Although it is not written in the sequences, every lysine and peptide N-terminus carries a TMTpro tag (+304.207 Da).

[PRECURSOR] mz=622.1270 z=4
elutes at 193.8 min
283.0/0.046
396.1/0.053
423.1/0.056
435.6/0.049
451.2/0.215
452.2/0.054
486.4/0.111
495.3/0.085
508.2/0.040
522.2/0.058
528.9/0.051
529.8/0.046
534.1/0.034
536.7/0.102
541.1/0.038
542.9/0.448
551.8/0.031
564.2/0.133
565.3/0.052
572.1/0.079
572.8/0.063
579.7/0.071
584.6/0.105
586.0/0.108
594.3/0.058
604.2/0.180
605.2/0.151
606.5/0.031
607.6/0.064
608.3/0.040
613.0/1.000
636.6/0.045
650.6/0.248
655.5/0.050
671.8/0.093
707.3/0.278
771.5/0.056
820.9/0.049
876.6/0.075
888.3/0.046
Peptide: DVLEPTQALAAGAVPILAK - probable
Modifications: only the fixed ones | Elemental formula: C101[13C]14H195N23[15N]4O32 | Precursor error: -0.9 ppm | Bonds covered: 6 of 18 | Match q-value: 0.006 | Species: Mus musculus | Precursor neutral mass: 2484.479 Da
Fragment annotation: {"y1": 451.2, "y1 iso1": 452.2, "y8 2+": 536.7, "b9 2+": 636.6, "b10 2+": 671.8, "b11 2+": 707.3, "b13 2+": 771.5, "b14 2+": 820.9}

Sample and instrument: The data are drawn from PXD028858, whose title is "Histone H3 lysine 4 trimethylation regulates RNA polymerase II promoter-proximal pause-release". Organism of origin: Mus musculus. Sample conditions: strain: E14 embryonic stem cells, DPY30-mAID; material: cells; extract: immunoprecipitate; mixed conditions: vehicle (DMSO) 0 h and auxin 8 h; anti-RNA polymerase II and IgG control pull-downs. The peptides come from proteins digested with trypsin. Data were collected with CID fragmentation on Orbitrap Fusion Lumos. Fragments were measured at unit resolution, so match them within 0.5 m/z.